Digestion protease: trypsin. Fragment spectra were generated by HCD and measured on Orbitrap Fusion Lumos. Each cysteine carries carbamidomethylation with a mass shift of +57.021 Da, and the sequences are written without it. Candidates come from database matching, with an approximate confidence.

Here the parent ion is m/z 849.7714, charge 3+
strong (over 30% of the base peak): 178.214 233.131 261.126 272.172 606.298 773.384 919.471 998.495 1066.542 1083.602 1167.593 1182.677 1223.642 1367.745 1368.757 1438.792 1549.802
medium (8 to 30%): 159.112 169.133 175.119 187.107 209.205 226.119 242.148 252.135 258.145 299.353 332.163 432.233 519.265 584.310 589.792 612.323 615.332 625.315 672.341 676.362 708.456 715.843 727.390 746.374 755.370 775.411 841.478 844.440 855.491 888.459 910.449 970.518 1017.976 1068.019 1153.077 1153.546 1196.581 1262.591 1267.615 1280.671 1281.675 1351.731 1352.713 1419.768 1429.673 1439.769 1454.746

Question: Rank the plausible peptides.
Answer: FPSSGPVTPQPTALTFAK[GG]SSWAR
How sure: very high, 99%

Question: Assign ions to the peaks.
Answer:
175.119 → y1
332.163 → b3
432.233 → y3
519.265 → y4
584.310 → y9²⁺
606.298 → y5
672.341 → b7
676.362 → y11²⁺
755.370 → b8-H2O
773.384 → b8
775.411 → y13²⁺
919.471 → y7
998.495 → b10
1066.542 → y8
1167.593 → y9
1196.581 → b12
1267.615 → b13
1280.671 → y10
1281.675 → y10 13C
1351.731 → y11
1549.802 → y13

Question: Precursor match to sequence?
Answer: The mass error is +0.2 ppm, as the calculated m/z is 849.7712.

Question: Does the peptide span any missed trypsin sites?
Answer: None present.

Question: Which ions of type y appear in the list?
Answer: y1, y3, y4, y5, y7, y8, y9, y10, y11 and y13.